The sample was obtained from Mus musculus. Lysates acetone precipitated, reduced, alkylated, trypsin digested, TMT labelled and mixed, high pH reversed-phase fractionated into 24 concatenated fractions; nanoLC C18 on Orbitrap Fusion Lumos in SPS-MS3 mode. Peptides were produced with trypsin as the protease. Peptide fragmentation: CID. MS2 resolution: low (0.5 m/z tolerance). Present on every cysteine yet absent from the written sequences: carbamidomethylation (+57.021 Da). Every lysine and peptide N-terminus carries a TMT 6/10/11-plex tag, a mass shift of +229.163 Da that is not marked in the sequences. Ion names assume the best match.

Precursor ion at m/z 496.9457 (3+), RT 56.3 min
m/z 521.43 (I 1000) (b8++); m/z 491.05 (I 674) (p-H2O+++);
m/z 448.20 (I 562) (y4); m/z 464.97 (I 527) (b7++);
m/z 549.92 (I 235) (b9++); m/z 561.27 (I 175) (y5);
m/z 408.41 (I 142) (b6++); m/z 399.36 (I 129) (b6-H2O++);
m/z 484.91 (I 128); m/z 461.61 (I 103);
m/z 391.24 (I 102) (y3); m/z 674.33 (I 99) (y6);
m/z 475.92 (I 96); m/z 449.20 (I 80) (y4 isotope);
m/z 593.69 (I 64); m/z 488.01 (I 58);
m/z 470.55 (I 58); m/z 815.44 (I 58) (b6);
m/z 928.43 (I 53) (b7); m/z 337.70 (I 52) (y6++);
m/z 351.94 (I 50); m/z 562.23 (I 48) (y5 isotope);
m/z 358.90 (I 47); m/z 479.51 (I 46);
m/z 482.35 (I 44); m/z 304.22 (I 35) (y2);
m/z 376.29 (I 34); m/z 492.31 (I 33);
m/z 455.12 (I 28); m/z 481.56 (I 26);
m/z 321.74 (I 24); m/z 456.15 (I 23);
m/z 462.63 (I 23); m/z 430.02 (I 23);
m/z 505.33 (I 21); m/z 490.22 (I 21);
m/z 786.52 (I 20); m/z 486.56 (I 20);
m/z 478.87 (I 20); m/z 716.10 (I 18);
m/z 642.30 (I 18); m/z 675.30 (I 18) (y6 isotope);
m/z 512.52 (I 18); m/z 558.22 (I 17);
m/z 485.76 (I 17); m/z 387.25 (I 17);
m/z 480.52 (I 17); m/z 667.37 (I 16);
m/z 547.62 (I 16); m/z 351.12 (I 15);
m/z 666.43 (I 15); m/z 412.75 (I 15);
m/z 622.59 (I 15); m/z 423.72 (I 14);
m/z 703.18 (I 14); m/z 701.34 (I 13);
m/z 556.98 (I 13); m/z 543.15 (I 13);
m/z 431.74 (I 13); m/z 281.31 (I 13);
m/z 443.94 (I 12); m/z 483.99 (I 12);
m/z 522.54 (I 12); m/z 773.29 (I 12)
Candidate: AEQGTVLIGSER
How sure: high, 99%
Calculated monoisotopic mass: 1487.8147 Da; Precursor mass error: +0.4 ppm; Cleavages seen: 5 of 11; Protein match: Elongator complex protein 1 (Elp1, Q7TT37); Taxon: Mus musculus; Neutral mass: 1487.815 Da; Order not fixed by the main ion series: A1-V6, E11-R12